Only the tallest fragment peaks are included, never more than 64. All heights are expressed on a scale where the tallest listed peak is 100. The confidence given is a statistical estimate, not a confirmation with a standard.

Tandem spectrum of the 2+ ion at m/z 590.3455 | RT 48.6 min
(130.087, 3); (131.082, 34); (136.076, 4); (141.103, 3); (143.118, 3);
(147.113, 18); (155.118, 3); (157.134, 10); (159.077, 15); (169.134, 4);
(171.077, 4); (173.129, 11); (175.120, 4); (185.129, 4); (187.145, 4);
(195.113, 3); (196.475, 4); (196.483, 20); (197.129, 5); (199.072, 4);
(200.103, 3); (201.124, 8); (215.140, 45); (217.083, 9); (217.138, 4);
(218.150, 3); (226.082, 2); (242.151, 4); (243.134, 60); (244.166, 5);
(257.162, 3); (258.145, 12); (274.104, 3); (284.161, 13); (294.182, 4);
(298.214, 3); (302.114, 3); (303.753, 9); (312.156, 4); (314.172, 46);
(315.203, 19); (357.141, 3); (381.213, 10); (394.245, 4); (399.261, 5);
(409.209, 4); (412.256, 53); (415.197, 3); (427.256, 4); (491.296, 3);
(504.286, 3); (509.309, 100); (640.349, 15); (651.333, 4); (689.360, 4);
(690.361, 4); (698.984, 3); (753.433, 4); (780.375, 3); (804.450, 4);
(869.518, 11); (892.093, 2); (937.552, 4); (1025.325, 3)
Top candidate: LEAIIMPPPAK
Confidence: very high
Close rivals: n/a
Calculated monoisotopic mass: 1178.6733 Da; Precursor mass error: +2.7 ppm; Bonds covered: 9 of 10; From protein: MacroH2A.1 histone (MACROH2A1, A0A3Q2HWE7); Protein positions: 124-134; Species: Equus caballus; Neutral mass: 1178.676 Da; Residues whose order the peaks leave open: L1-E2
Fragment matches: 130.087 = y1-NH3; 147.113 = y1; 157.134 = internal AI-CO; 185.129 = internal AI; 195.113 = internal PP; 201.124 = y2-NH3; 215.140 = a2; 218.150 = y2; 243.134 = b2; 298.214 = internal AII; 314.172 = b3; 315.203 = y3; 394.245 = y4-H2O; 399.261 = a4; 412.256 = y4; 427.256 = b4; 509.309 = y5; 640.349 = y6; 753.433 = y7; 937.552 = y9

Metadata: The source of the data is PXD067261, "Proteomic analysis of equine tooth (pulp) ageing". This sample is of Equus caballus origin. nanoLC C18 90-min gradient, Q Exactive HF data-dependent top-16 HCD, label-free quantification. Sample details: material: dental pulp of cheek tooth; extract: guanidine hydrochloride extract. Proteins were cut into peptides with trypsin. The instrument used was Q Exactive HF.